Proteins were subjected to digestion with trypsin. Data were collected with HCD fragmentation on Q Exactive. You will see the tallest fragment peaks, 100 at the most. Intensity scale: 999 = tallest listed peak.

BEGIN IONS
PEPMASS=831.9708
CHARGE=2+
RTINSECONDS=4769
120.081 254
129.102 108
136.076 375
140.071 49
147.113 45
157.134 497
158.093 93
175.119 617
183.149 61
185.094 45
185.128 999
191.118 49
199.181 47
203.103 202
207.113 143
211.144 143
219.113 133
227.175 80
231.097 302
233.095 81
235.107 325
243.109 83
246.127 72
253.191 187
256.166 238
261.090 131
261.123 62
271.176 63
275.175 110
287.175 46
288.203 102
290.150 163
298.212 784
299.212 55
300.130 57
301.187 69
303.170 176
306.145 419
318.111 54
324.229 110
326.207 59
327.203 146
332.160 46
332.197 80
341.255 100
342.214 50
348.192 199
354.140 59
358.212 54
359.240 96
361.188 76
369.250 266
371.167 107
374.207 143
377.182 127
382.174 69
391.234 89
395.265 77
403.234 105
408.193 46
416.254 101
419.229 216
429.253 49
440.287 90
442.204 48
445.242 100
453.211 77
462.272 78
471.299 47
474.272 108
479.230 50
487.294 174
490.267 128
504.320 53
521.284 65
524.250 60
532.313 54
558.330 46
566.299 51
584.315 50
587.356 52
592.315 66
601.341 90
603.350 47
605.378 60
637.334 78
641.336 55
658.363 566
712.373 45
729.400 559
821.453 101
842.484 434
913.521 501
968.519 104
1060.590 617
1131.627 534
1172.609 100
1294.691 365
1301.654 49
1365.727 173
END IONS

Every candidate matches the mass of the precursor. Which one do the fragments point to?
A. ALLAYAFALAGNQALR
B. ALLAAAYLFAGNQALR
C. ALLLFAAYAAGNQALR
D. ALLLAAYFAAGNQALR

ALLAYAFALAGNQALR, labeled A.

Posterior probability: 0.99
Peak annotations:
175.119: y1
288.203: y2
359.240: y3
487.294: y4
601.341: y5
658.363: y6
729.400: y7
842.484: y8
913.521: y9
1060.590: y10
1131.627: y11
1294.691: y12
1365.727: y13
185.128: b2
298.212: b3
369.250: b4
532.313: b5
603.350: b6
821.453: b8
158.093: y1-NH3
271.176: y2-NH3
342.214: y3-NH3
584.315: y5-NH3
641.336: y6-NH3
712.373: y7-NH3
157.134: a2
341.255: a4
504.320: a5
191.118: AF-CO internal
199.181: LL-CO internal
207.113: AY-CO internal
219.113: AF internal
227.175: LL internal
235.107: AY internal
243.109: NQ internal
256.166: ALA internal
290.150: AFA internal
300.130: GNQ internal
306.145: AYA internal
332.197: FAL internal
348.192: LAY internal
371.167: AGNQ internal
382.174: YAF internal
403.234: AFAL internal
419.229: LAYA internal
453.211: AYAF internal
120.081: Imm-F
136.076: Imm-Y